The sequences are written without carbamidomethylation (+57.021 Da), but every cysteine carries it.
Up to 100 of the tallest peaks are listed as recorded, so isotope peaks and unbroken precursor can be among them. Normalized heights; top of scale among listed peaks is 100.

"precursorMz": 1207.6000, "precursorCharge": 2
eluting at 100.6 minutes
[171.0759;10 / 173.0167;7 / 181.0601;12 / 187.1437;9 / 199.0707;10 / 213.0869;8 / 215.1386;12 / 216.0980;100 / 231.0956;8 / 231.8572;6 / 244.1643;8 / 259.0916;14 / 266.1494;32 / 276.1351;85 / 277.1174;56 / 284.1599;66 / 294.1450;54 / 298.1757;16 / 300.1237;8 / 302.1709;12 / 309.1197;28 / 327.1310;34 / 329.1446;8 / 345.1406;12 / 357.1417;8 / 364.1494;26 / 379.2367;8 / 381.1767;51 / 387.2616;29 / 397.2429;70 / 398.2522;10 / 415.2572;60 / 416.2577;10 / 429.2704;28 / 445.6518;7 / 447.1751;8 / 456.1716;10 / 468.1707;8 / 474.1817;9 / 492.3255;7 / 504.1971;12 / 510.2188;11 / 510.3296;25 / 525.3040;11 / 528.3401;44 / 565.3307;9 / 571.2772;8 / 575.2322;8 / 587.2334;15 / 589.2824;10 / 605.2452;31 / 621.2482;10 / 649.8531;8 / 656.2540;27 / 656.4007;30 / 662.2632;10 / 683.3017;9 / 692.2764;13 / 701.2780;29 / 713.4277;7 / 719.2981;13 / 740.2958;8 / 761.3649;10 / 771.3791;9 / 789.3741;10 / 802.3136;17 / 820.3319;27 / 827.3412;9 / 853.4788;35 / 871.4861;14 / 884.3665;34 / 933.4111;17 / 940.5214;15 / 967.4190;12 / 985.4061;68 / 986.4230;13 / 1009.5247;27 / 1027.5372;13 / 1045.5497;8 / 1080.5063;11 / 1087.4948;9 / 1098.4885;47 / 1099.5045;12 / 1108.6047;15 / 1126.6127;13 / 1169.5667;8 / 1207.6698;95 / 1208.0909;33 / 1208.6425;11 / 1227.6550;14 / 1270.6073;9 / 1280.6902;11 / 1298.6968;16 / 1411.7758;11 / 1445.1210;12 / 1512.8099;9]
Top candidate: VTTIIQGGTSSVTALTGSTEESQF (prob. 99%)
Calculated mass: 2413.1860 Da | Matched intensity: 60% | Bonds covered: 14 of 23 | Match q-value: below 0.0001 | Protein: Isocitrate lyase (aceA, P0A9G6) | Position in protein: 411-434 | Observed mass: 2413.185 Da | Residues whose order the peaks leave open: V1-T3, G8-T9, V12-A14, S18-E20, Q23-F24
Matched peaks: 294.1450 [y2], 381.1767 [y3], 510.2188 [y4], 827.3412 [y7], 884.3665 [y8], 985.4061 [y9], 1098.4885 [y10], 302.1709 [b3], 415.2572 [b4], 528.3401 [b5], 656.4007 [b6], 713.4277 [b7], 871.4861 [b9], 1045.5497 [b11], 276.1351 [y2-H2O], 277.1174 [y2-NH3], 364.1494 [y3-NH3], 621.2482 [y5-H2O], 284.1599 [b3-H2O], 397.2429 [b4-H2O], 510.3296 [b5-H2O], 853.4788 [b9-H2O], 940.5214 [b10-H2O], 1027.5372 [b11-H2O], 1126.6127 [b12-H2O], 1227.6550 [b13-H2O], 1298.6968 [b14-H2O], 1411.7758 [b15-H2O], 1512.8099 [b16-H2O], 387.2616 [a4], 187.1437 [internal TI-CO], 213.0869 [internal TE-H2O], 215.1386 [internal TI], 216.0980 [internal SQ], 231.0956 [internal TE], 259.0916 [internal EE], 327.1310 [internal ESQ-H2O], 345.1406 [internal ESQ], 429.2704 [internal TTII], 447.1751 [internal STEE], 474.1817 [internal EESQ], 416.2577 [b4 M+1]

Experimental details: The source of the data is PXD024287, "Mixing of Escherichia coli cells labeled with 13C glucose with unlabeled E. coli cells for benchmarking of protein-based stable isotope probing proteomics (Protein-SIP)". Source organism: Escherichia coli. The proteins had been digested by trypsin. The instrument was Q Exactive Plus, and the fragmentation method was HCD.